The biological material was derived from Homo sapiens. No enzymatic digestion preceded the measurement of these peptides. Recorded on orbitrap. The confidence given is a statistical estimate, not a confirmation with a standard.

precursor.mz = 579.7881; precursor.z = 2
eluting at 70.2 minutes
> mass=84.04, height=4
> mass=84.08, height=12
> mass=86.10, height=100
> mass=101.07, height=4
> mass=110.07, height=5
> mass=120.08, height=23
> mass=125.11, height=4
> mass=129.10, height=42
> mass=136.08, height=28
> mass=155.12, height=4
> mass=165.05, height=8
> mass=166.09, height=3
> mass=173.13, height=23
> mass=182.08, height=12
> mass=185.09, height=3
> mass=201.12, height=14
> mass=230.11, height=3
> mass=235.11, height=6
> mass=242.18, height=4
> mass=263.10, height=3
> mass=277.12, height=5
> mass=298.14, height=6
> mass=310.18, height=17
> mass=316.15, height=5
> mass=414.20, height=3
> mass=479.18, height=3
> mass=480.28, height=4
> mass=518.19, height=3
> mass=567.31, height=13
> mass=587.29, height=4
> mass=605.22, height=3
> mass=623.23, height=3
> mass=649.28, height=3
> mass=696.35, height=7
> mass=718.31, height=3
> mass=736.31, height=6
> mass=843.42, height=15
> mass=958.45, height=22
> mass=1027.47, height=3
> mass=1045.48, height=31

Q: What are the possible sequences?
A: LSDFESGLKY
Conf.: near certain

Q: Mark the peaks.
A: 86.10 (imm. L/I); 1045.48 (y9); 136.08 (imm. Y); 173.13 (a2); 120.08 (imm. F); 958.45 (y8); 310.18 (y2); 843.42 (y7); 201.12 (b2); 567.31 (y5); 84.08 (imm. K-NH3); 182.08 (y1); 696.35 (y6); 298.14 (b3-H2O); 235.11 (int DF-CO); 736.31 (b7); 316.15 (b3); 277.12 (int FE); 480.28 (y4); 84.04 (imm. E-H2O); 242.18 (int LK); 1027.47 (y9-H2O); 718.31 (b7-H2O); 263.10 (int DF)

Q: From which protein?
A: Small subunit processome component 20 homolog (UTP20, O75691), residues 1417 to 1426.